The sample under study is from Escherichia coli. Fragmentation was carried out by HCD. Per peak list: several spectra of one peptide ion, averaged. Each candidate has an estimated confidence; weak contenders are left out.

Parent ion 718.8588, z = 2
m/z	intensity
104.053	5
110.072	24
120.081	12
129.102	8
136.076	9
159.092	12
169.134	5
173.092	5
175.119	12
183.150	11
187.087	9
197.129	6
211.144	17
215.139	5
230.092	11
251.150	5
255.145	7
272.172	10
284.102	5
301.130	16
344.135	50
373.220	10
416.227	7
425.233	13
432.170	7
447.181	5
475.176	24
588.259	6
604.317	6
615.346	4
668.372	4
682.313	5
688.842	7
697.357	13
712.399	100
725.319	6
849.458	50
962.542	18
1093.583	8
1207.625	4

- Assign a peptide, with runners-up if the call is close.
  [Carbamyl]-WNMLHPLETPR (prob. 99%)

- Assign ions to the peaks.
  y1	175.119
y2	272.172
y3	373.220
y5	615.346
y6	712.399
y7	849.458
y7++	425.233
y8	962.542
y9	1093.583
y10	1207.625
y10++	604.317
b1	230.092
b2	344.135
b3	475.176
b4	588.259
b5	725.319
y2-NH3	255.145
y7-H2O++	416.227
a3	447.181
internal-PL-CO	183.150
internal-PL	211.144
internal-LH	251.150
immonium M	104.053
immonium H	110.072
immonium W	159.092